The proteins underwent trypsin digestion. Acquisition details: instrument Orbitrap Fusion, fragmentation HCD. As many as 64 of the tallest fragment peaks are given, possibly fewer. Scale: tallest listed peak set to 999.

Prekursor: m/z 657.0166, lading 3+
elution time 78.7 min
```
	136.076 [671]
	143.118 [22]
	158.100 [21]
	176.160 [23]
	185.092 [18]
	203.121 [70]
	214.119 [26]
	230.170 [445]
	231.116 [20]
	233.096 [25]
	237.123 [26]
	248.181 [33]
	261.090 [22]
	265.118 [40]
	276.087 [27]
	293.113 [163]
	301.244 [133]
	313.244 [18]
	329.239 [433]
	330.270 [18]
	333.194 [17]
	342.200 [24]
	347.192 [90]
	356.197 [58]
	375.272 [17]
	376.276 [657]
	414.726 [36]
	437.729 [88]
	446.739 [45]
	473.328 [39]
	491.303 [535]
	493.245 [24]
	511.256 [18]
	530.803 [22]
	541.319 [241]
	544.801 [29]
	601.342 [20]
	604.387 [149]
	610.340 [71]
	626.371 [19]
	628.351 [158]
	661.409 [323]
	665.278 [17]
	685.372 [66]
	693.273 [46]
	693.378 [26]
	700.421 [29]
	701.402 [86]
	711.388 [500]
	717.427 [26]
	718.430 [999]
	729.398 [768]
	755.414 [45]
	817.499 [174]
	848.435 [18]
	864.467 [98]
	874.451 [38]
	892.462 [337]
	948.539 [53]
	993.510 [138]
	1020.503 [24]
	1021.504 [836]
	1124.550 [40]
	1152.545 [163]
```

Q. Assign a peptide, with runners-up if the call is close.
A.
#1 [TMT6plex]-VPDSTYEMVGGLDK[TMT6plex], 0.99

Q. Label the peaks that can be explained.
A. 136.076 -> imm Y; 203.121 -> internal-MV-CO; 214.119 -> internal-VGG; 230.170 -> whole tag; 231.116 -> internal-MV; 233.096 -> internal-EM-CO; 237.123 -> internal-TY-CO; 261.090 -> internal-EM; 265.118 -> internal-TY; 293.113 -> internal-YE; 301.244 -> a1; 329.239 -> b1; 376.276 -> y1; 491.303 -> y2; 541.319 -> b3; 604.387 -> y3; 610.340 -> b4-H2O; 628.351 -> b4; 661.409 -> y4; 693.273 -> internal-PDSTYE; 700.421 -> y5-H2O; 701.402 -> y5-NH3; 711.388 -> b5-H2O; 718.430 -> y5; 729.398 -> b5; 817.499 -> y6; 864.467 -> a6; 874.451 -> b6-H2O; 892.462 -> b6; 948.539 -> y7; 993.510 -> a7; 1021.504 -> b7; 1124.550 -> a8; 1152.545 -> b8

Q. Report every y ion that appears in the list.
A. y1, y2, y3, y4, y5, y6 and y7.